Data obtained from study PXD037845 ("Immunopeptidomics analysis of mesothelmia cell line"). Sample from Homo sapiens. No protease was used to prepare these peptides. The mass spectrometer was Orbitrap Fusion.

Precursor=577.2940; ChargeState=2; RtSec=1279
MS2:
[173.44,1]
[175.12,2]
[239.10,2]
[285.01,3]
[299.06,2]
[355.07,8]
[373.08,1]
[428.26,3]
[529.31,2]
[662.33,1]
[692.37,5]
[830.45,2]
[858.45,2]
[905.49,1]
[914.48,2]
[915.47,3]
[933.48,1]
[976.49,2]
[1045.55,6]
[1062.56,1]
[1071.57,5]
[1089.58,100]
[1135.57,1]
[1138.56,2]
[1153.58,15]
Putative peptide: ASM[Oxidation]RYTPVGR, strong
Mods: oxidation on M3; Molecular formula: C48H80N16O15S; Precursor mass error: +2.1 ppm; Matched intensity: 20%; Bonds covered: 4 of 9; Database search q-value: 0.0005; From protein: Protein argonaute-1 (AGO1, Q9UL18); Protein positions: 168-177
Assigned peaks: 1153.58 is precursor+; 692.37 is y6+; 428.26 is y4+; 915.47 is b9-CH4SO+; 830.45 is y7-H2O+; 858.45 is b8-CH4SO+; 175.12 is y1+; 529.31 is y5+; 662.33 is b6-CH4SO+